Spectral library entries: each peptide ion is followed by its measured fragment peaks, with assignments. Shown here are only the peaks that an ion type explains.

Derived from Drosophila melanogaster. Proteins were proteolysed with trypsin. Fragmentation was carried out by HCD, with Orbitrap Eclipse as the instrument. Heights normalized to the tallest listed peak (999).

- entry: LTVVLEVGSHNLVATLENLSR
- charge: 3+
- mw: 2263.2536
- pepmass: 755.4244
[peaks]
175.119:330 <y1>
187.144:284 <a2>
197.128:281 <b2-H2O>
215.139:362 <b2>
296.197:535 <b3-H2O>
314.207:185 <b3>
413.277:133 <b4>
489.277:175 <y4>
618.320:390 <y5>
731.405:307 <y6>
805.435:179 <y15++>
832.451:499 <y7>
861.451:145 <y16-NH3++>
869.959:192 <y16++>
870.464:228 <y16++ iso1>
903.488:999 <y8>
926.497:384 <y17++>
976.029:269 <y18++>
1002.554:487 <y9>
1025.569:224 <y19++>
1115.641:158 <y10>
1149.623:284 <b11>
1229.682:261 <y11>
1262.706:227 <b12>
1510.796:141 <y14>
Confidence in the match: 0.99

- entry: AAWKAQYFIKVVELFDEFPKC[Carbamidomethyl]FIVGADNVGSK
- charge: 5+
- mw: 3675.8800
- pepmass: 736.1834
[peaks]
159.091:154 <imm(W)>
234.145:39 <y2>
291.166:159 <y3>
386.186:75 <int. PKC[Carbamidomethyl]>
390.235:101 <y4>
423.719:79 <y9++>
504.277:93 <y5>
533.254:187 <int. FPKC[Carbamidomethyl]>
619.303:151 <y6>
639.324:41 <b6-NH3>
646.338:179 <int. PKC[Carbamidomethyl]FI>
653.867:82 <b11++>
690.340:122 <y7>
703.398:43 <b12++>
747.362:999 <y8>
819.413:76 <b7>
846.429:593 <y9>
857.776:89 <b21+++>
897.997:57 <b15++>
898.495:98 <b15++ iso1>
906.799:44 <b22+++>
955.506:78 <b16++>
966.475:67 <b8>
1020.031:182 <b17++>
1079.568:222 <b9>
1093.566:132 <b18++>
Confidence in the match: 0.99

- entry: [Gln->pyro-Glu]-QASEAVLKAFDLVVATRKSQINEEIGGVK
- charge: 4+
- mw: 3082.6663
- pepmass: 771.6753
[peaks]
171.113:56 <int. AV>
185.165:123 <int. VL-CO>
199.071:81 <int. SE-H2O>
200.139:218 <int. KA>
201.087:44 <int. EA>
201.123:106 <int. DL-CO>
213.160:65 <int. VL>
217.082:108 <int. SE>
228.134:191 <int. IN>
229.118:52 <int. DL>
242.186:77 <int. LK>
270.108:75 <b3>
288.119:85 <int. ASE>
303.203:40 <y3>
327.202:87 <int. IGGV>
360.224:90 <y4>
381.140:73 <b4-H2O>
399.151:158 <b4>
452.177:71 <b5-H2O>
462.233:77 <int. KAFD>
470.188:309 <b5>
473.308:76 <y5>
541.262:48 <a6>
569.256:249 <b6>
576.991:126 <y16+++>
602.353:62 <y6>
610.015:52 <y17+++>
647.709:64 <y18+++>
682.338:83 <b7>
731.393:91 <y7>
758.751:51 <y21+++>
767.415:53 <p-NH3++++>
767.670:102 <p-NH3++++ iso1>
779.929:135 <y14++>
801.450:189 <y22+++>
806.436:41 <y15-H2O++>
815.448:532 <y15++>
839.145:160 <y23+++>
845.435:162 <y8>
856.473:69 <y16-NH3++>
864.982:999 <y16++>
872.167:112 <y24+++>
881.470:136 <b9>
895.846:118 <y25+++>
914.516:372 <y17++>
958.516:44 <y9>
971.058:99 <y18++>
1028.561:160 <p+++>
1102.105:128 <y20++>
1129.113:43 <y21-NH3++>
1137.622:155 <y21++>
1143.566:518 <b11>
1256.652:166 <b12>
1355.718:67 <b13>
Confidence in the match: 0.99